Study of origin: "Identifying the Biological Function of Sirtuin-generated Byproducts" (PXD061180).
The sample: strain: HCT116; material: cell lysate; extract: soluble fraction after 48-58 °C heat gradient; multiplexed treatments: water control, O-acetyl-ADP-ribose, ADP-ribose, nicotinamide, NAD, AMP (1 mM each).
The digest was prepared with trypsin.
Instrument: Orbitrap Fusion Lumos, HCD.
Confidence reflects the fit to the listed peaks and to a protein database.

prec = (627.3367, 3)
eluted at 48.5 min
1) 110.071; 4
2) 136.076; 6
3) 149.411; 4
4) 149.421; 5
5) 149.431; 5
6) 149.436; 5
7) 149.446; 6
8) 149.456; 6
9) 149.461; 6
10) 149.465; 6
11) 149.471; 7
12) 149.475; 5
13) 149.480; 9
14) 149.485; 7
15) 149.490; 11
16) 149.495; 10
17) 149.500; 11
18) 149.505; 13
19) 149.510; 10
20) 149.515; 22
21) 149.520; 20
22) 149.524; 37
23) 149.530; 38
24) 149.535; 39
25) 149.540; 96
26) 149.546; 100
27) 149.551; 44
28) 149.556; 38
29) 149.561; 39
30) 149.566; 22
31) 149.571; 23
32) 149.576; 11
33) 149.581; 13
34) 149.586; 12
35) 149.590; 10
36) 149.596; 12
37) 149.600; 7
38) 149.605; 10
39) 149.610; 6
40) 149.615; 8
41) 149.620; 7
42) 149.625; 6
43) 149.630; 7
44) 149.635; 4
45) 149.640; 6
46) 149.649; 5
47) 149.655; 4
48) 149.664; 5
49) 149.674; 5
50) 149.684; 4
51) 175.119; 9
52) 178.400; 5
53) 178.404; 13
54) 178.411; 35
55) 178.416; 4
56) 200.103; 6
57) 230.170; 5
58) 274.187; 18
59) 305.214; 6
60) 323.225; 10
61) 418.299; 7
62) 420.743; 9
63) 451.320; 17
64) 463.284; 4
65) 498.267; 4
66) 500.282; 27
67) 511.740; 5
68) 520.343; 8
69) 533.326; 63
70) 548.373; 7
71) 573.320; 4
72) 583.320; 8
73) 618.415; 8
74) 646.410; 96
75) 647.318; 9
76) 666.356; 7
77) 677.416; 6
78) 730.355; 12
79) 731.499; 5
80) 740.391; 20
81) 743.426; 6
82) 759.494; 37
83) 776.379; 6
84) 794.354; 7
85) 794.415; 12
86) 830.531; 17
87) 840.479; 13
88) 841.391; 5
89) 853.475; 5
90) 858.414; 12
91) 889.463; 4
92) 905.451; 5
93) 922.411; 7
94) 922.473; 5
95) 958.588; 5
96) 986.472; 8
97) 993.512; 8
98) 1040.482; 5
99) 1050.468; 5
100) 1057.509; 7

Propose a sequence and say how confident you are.
[+304.2071]-LDLIAQQM[+15.9949]M[+15.9949]PEVR
Assignment confidence: 0.99

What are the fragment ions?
{"175.12": "y1+", "274.19": "y2+", "305.21": "tag ion", "418.30": "b1+", "500.28": "y4+", "533.33": "b2+", "583.32": "y5-CH4SO+", "618.42": "a3+", "646.41": "b3+", "647.32": "y5+", "730.36": "y6-CH4SO+", "731.50": "a4+", "759.49": "b4+", "794.35": "y6+", "830.53": "b5+", "858.41": "y7-CH4SO+", "922.41": "y7+", "958.59": "b6+", "986.47": "y8-CH4SO+", "1050.47": "y8+", "1057.51": "y9-CH4SO+"}

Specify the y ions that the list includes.
y1, y2, y4, y5, y6, y7 and y8.

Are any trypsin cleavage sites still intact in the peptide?
Missed cleavages: none.